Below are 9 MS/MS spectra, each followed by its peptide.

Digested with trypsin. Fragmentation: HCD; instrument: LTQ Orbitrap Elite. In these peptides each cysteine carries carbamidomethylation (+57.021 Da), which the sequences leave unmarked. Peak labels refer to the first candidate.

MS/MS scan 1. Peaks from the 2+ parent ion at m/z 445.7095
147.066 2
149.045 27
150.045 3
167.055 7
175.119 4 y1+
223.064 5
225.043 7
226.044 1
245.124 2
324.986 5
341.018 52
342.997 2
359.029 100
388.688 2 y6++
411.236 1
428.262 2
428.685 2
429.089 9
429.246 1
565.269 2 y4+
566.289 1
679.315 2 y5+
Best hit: NPNEFNR - 0.90

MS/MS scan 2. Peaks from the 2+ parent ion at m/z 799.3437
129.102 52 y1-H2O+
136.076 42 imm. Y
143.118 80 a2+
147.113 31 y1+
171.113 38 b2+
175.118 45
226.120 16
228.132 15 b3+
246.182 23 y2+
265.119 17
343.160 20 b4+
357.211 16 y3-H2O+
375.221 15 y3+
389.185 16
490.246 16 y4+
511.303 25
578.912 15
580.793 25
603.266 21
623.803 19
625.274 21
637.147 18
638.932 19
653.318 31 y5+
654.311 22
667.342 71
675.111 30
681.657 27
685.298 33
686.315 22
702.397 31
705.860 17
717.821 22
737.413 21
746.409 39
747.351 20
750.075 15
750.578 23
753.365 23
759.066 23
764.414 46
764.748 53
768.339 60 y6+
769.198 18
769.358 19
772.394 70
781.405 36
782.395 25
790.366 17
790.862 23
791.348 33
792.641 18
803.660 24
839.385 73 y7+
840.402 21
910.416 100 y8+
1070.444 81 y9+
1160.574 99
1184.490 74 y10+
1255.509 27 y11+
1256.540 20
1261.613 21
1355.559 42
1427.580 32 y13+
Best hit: GLGDANCAADYDEVK - 0.99

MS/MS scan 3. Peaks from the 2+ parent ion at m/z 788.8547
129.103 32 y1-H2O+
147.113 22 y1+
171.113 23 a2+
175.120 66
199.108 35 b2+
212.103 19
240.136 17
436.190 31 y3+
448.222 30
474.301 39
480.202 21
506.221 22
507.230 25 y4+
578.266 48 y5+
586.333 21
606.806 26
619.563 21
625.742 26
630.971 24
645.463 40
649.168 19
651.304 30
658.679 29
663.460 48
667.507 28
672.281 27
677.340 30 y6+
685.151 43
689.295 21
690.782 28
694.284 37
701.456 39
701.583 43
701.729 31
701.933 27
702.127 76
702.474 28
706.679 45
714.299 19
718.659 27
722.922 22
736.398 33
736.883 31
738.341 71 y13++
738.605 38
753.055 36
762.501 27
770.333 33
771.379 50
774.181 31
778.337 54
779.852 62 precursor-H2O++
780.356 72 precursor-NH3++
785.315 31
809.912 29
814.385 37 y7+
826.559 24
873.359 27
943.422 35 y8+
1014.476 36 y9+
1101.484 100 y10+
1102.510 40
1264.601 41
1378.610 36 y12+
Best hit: TPNYSAEHVAACEK - 0.99

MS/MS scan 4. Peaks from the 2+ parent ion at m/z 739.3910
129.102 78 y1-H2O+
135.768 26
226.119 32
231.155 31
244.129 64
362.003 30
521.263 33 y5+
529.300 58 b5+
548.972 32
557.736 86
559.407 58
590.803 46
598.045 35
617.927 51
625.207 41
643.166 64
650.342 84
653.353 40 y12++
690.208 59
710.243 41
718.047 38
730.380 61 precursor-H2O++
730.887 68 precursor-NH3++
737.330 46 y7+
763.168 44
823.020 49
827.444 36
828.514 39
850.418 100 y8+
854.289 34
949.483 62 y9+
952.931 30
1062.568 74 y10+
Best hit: TADKLVLTDSTGEK - 0.90

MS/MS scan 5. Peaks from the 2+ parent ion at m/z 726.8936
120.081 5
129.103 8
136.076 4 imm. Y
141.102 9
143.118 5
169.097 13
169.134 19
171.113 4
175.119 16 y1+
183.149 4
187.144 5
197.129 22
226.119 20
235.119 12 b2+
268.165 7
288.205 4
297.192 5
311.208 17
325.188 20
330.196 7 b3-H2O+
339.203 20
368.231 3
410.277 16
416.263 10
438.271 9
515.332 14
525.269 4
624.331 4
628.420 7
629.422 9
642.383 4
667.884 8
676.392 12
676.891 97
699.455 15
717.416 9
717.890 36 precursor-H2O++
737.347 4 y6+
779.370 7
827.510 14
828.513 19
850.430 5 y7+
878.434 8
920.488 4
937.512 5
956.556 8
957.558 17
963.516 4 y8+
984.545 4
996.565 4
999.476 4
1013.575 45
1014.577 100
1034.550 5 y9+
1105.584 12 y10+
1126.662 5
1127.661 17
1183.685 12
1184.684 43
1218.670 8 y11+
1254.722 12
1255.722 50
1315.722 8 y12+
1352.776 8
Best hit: HPIAALLCYPAAR - 0.90

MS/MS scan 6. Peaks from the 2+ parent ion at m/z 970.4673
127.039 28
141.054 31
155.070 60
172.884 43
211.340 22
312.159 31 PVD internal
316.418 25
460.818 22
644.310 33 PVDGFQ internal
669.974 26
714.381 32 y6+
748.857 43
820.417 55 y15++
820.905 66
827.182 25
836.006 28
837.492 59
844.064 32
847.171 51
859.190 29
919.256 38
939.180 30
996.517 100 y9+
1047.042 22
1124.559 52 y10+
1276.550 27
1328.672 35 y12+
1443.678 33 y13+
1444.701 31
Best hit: DGQPVDGFQGPQPEEAIR - 0.90

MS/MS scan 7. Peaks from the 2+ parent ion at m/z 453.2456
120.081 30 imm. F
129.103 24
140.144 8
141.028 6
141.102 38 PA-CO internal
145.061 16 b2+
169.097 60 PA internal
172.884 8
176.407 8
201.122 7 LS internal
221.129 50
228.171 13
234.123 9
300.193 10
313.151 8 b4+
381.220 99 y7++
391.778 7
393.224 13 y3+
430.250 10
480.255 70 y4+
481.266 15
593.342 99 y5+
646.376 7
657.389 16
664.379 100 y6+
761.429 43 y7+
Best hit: GSPALSAFR - 0.99

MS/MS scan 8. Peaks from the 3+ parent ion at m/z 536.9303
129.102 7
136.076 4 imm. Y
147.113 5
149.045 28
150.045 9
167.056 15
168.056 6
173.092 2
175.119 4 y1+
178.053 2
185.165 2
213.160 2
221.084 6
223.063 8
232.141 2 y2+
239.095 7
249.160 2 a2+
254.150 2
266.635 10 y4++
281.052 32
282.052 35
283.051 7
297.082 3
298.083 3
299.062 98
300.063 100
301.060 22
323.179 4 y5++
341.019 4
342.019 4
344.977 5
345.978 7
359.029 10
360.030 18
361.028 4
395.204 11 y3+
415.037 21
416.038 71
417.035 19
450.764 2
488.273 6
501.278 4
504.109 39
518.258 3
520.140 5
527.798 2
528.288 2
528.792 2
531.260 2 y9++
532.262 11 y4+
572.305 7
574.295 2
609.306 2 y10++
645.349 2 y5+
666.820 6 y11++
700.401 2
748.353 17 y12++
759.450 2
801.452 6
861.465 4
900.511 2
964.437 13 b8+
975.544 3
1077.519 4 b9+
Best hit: IYDRETGEIHYGR - 0.90

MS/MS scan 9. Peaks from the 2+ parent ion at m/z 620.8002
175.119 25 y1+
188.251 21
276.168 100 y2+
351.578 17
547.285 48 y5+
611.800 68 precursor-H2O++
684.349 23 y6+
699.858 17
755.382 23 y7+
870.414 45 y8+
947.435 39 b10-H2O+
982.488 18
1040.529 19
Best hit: EAGIDAHGVDTR - 0.99